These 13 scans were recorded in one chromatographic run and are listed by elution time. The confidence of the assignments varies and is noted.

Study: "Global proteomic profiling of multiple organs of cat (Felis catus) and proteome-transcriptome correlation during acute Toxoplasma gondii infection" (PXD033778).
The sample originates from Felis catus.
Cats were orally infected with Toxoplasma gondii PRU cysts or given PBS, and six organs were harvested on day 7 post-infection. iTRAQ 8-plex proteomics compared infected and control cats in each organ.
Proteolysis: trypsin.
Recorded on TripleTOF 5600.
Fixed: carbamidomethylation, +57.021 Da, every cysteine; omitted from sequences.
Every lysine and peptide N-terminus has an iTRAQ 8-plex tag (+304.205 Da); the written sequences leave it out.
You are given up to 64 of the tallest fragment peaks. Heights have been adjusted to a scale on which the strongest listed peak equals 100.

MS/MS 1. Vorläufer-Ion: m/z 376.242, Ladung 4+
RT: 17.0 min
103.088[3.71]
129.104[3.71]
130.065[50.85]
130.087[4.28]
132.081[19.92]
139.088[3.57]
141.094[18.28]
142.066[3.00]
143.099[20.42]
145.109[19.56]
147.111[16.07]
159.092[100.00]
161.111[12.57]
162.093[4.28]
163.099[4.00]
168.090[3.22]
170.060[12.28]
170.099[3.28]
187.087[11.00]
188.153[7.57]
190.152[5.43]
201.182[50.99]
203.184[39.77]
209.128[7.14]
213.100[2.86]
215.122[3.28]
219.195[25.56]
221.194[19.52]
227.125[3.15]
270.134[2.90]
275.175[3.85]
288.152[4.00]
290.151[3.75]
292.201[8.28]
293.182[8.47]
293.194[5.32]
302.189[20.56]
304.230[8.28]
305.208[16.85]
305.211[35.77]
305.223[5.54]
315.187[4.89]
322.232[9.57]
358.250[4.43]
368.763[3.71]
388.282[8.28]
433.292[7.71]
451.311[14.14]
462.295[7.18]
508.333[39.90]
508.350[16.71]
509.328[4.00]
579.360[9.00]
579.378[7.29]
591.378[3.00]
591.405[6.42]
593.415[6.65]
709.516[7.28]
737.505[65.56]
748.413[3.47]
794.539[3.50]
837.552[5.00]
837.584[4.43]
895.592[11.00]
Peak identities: -
What it could be: unidentified
Precursor neutral mass: 1500.939 Da

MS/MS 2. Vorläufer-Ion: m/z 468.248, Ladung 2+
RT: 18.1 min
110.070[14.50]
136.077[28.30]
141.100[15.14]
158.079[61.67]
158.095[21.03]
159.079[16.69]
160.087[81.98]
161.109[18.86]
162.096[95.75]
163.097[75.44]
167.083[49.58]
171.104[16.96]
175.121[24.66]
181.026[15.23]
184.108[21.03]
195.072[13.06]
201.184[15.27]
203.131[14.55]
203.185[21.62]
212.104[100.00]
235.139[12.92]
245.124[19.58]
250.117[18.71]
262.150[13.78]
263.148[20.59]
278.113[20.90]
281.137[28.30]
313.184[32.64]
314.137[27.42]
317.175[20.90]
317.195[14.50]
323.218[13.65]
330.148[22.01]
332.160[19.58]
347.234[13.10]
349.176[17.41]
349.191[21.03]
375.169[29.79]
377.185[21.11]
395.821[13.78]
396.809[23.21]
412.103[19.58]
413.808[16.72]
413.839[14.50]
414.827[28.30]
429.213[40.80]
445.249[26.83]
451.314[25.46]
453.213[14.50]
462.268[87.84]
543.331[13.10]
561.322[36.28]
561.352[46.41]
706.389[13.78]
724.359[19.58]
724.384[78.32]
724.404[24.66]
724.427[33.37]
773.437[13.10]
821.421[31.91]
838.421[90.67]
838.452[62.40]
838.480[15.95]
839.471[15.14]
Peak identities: -
What it could be: no reliable match
Precursor neutral mass: 934.481 Da

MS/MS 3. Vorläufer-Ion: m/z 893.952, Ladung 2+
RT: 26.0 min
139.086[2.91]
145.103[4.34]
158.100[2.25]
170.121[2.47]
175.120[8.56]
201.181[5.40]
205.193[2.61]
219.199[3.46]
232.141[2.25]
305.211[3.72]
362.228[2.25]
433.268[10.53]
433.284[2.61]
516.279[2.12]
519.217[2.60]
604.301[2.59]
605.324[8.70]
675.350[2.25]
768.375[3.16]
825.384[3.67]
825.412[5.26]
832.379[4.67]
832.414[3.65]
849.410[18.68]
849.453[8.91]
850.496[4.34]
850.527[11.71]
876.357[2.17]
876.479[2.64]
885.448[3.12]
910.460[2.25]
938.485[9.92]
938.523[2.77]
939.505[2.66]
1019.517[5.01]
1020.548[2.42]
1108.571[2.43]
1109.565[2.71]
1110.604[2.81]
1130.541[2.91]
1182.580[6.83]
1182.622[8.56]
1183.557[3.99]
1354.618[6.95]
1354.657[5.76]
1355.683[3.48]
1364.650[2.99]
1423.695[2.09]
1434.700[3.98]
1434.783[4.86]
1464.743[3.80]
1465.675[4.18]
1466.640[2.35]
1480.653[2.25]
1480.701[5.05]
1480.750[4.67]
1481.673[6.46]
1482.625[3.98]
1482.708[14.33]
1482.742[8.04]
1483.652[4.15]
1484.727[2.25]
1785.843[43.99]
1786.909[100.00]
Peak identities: -
What it could be: not identified
Precursor neutral mass: 1785.889 Da

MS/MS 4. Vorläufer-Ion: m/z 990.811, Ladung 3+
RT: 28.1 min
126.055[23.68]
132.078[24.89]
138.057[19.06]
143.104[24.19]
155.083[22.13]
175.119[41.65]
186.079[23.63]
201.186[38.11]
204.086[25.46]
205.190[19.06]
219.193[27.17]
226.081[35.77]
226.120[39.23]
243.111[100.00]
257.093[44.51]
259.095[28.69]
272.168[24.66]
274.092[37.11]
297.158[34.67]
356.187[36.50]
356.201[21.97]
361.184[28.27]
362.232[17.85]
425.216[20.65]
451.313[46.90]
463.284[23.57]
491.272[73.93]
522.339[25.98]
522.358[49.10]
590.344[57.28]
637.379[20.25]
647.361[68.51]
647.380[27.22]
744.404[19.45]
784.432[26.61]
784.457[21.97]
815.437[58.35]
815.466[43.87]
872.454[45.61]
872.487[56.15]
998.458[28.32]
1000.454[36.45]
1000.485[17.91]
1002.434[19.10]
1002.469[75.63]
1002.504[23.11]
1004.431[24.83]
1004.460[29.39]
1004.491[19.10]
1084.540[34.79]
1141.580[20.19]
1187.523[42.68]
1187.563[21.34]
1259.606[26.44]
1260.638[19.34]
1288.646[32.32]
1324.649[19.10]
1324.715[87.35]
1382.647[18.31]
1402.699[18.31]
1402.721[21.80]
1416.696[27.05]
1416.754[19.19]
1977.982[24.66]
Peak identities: -
What it could be: not identified
Precursor neutral mass: 2969.411 Da

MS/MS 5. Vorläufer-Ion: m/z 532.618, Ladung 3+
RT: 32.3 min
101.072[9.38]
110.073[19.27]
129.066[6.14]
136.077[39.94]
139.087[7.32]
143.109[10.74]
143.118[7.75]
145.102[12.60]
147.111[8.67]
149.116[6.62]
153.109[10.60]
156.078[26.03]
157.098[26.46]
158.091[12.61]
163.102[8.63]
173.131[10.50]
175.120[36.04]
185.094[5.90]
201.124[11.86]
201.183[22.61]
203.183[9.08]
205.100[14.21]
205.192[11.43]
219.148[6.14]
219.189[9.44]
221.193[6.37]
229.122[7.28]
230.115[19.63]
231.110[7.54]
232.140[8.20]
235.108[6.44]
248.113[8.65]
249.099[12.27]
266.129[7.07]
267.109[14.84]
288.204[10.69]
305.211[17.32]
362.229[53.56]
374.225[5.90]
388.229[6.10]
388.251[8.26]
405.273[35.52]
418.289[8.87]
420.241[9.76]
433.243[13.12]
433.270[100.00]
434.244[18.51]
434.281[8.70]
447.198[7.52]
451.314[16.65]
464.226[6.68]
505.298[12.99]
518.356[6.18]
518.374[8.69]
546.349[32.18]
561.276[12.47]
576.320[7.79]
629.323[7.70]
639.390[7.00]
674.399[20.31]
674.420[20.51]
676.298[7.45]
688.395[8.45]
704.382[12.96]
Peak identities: 175.12 is y1, 464.23 is y4, 561.28 is y5, 434.24 is b1, 505.30 is b2, 576.32 is b3, 704.38 is b4, 158.09 is y1-17, 447.20 is y4-17, 305.21 is cleaved tag
What it could be:
1) EAAQAIFPSMAR 75%
Precursor neutral mass: 1594.832 Da

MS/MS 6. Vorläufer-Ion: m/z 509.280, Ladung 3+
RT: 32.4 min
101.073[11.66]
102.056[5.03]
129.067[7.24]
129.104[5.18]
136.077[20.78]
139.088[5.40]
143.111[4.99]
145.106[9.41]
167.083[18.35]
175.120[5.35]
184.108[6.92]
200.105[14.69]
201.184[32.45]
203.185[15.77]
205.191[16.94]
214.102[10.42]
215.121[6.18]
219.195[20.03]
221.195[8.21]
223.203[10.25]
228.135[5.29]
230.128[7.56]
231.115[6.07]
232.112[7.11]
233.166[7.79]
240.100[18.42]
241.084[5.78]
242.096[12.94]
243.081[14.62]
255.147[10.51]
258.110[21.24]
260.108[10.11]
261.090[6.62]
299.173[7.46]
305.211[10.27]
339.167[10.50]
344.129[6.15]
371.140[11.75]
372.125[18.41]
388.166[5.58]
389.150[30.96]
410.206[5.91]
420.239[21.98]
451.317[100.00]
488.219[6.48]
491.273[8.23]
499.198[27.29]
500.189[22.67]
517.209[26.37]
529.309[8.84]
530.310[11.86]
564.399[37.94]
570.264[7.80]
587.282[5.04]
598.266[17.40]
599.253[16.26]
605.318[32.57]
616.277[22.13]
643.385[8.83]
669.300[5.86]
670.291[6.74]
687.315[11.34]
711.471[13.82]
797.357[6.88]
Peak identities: -
What it could be: no confident match
Precursor neutral mass: 1524.818 Da

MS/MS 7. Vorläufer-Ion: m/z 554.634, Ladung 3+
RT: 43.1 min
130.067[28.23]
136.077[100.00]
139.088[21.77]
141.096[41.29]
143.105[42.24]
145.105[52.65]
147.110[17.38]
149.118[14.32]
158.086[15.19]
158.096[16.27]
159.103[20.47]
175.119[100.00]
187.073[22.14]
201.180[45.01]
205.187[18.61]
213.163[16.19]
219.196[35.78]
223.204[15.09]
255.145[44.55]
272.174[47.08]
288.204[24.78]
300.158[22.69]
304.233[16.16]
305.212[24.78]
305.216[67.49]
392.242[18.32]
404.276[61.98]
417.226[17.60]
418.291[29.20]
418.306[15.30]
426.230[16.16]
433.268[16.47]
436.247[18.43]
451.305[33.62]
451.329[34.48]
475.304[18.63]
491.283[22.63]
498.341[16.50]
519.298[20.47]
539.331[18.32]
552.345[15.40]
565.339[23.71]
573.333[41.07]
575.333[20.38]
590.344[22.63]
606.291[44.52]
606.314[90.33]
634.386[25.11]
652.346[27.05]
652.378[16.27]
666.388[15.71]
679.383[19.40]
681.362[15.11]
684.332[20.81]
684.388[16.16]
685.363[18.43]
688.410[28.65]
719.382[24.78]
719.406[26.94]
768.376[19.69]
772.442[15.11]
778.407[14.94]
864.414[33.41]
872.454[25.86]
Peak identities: 175.12 is y1, 272.17 is y2, 498.34 is y4, 491.28 is b1, 606.31 is b2, 719.41 is b3, 255.15 is y2-17, 666.39 is y6-18, 772.44 is b4-18, 300.16 is internal-DLA, 305.21 is cleaved tag
What it could be:
1) WDLATSEGLLPR 30%
Precursor neutral mass: 1660.880 Da

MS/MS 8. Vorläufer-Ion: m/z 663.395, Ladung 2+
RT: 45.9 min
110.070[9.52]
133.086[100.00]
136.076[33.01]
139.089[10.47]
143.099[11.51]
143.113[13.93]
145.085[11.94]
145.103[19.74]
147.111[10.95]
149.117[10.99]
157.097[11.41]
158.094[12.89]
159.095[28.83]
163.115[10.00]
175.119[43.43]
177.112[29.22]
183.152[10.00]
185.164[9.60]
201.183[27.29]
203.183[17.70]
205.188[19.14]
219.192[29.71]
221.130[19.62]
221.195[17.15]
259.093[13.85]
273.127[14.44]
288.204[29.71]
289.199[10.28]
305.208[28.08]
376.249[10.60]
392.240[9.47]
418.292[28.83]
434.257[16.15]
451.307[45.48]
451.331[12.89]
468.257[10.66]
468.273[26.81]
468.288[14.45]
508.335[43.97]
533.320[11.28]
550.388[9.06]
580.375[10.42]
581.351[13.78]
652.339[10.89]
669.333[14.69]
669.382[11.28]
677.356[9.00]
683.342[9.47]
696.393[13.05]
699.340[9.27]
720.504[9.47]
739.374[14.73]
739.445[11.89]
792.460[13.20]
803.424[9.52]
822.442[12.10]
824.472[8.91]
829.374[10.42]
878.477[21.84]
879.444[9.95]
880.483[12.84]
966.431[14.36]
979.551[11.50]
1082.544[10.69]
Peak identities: -
What it could be: none found
Precursor neutral mass: 1324.775 Da

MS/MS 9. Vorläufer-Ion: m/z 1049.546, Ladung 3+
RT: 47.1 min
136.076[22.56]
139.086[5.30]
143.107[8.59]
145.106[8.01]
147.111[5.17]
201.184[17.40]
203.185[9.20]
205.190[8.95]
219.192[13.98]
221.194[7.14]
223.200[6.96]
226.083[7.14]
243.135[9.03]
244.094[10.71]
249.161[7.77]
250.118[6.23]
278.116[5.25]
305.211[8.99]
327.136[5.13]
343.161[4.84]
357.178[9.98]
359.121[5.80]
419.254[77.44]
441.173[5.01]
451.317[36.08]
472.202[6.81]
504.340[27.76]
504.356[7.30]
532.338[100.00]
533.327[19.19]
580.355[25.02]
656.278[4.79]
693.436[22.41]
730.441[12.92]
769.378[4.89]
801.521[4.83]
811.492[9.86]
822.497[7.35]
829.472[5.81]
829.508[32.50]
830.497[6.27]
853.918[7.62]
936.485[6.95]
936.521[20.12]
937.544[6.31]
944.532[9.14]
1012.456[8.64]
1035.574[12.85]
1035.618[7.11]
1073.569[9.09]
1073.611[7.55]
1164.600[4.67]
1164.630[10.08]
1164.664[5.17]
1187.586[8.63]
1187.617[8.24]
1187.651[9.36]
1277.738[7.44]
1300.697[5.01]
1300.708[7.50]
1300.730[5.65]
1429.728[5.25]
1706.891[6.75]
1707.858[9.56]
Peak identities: -
What it could be: not identified
Precursor neutral mass: 3145.616 Da

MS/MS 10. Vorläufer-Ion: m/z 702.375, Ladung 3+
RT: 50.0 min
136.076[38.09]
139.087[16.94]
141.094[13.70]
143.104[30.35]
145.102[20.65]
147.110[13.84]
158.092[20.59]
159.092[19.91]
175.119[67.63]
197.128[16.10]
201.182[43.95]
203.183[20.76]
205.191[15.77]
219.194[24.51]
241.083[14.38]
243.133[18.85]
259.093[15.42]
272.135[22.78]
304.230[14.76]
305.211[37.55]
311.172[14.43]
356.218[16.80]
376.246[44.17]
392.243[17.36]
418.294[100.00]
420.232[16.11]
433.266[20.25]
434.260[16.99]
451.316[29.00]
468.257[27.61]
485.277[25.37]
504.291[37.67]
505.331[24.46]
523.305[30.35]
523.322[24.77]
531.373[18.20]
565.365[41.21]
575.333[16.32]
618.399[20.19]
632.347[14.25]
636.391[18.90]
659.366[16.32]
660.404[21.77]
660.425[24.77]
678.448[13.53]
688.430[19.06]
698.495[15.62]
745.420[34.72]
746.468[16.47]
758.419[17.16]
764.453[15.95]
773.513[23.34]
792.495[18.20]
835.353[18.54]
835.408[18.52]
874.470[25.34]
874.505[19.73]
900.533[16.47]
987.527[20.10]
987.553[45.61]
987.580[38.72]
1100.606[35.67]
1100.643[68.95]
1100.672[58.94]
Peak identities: -
What it could be: unassigned
Precursor neutral mass: 2104.103 Da

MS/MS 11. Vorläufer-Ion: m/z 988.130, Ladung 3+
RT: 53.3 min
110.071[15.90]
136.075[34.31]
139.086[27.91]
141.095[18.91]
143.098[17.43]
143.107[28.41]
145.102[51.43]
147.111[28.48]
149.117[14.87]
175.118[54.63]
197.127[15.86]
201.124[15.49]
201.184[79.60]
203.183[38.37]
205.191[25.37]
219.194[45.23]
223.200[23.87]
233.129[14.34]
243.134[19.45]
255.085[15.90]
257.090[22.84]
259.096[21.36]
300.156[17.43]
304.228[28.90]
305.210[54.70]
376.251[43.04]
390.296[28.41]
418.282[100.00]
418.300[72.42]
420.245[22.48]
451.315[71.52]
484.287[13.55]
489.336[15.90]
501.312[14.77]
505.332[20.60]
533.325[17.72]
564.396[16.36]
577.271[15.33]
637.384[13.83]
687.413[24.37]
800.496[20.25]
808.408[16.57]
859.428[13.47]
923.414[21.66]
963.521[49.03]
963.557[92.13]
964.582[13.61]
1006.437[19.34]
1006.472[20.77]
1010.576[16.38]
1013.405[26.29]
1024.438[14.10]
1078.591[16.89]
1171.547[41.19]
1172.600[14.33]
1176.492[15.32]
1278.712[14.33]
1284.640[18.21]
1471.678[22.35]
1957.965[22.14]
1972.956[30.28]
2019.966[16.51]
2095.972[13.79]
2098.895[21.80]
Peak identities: -
What it could be: no reliable match
Precursor neutral mass: 2961.368 Da

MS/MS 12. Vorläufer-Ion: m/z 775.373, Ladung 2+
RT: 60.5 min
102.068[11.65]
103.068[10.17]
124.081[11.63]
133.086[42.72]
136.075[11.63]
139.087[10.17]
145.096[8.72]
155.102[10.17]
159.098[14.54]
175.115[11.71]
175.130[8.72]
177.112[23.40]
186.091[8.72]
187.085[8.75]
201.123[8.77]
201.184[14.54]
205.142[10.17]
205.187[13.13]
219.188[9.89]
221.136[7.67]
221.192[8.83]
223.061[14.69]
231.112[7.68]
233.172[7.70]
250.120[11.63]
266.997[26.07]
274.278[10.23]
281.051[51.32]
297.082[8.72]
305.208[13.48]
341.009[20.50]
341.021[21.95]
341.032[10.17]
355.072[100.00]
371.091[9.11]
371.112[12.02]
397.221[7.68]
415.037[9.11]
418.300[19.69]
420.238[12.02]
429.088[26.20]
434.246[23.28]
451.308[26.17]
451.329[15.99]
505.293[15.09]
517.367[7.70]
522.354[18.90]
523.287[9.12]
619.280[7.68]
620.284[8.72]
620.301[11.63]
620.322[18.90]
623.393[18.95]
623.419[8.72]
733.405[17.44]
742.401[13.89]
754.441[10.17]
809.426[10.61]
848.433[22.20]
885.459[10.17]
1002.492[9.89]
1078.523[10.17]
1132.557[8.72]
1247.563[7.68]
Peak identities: -
What it could be: no reliable match
Precursor neutral mass: 1548.731 Da

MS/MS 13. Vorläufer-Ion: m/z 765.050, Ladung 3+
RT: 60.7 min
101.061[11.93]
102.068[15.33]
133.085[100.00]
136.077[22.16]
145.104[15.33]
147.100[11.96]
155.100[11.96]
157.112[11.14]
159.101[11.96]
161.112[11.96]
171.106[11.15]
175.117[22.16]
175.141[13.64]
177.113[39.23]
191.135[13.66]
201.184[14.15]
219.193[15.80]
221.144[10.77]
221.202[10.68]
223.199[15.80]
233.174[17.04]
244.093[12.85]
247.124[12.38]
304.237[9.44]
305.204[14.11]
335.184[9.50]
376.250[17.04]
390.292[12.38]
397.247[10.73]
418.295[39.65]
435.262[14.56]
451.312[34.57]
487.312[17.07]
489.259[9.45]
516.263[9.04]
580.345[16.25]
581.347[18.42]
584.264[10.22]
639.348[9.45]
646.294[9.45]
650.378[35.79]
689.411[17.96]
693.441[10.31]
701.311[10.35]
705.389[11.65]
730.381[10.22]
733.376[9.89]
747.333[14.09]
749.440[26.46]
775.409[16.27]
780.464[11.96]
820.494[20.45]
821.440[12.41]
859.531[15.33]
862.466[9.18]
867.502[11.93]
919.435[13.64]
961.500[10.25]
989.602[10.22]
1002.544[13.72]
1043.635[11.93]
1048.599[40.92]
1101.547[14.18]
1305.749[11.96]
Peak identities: -
What it could be: unknown
Precursor neutral mass: 2292.128 Da